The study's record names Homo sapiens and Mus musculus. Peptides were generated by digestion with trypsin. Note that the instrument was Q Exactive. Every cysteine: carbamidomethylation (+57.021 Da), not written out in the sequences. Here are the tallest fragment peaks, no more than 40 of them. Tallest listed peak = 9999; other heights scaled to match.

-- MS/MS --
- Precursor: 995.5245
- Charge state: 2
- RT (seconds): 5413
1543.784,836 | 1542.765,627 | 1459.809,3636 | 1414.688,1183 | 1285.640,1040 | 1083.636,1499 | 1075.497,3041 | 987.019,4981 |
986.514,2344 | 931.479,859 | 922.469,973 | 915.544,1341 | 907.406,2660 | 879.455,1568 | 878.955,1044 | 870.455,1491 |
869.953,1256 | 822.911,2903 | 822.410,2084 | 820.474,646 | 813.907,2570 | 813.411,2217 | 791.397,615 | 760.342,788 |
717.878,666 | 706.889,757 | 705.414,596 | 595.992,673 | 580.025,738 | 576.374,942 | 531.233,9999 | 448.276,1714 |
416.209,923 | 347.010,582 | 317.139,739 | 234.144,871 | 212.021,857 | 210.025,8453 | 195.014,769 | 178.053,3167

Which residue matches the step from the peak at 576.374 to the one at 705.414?
They sit 129.040 apart, and that matches glutamate (E) (residue mass 129.043).

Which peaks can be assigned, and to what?
y2 +SK 234.144, y4 +TI 448.276, y5 +K 576.374, y6 +E 705.414, y8 +PI 915.544, y10 +PA 1083.636, y14 1459.809, b2 +CR 317.139, b3 +V 416.209, b4 +N[Deamidated] 531.233, b7 +SAA 760.342, b8 +F 907.406, b10 +PA 1075.497, b12 +PI 1285.640, b13 +E 1414.688, b14 +K 1542.765, b15^2 +T 822.410, b16^2 +I 878.955, b17^2 +S 922.469, b15-H2O^2 813.411, b15-NH3^2 813.907, b16-H2O^2 869.953, b16-NH3^2 870.455, parent-H2O^2 986.514, parent-NH3^2 987.019, b15^2 13C 822.911, b16^2 13C 879.455

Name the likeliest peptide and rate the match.
1. CRVN[Deamidated]SAAFPAPIEKTISK - firm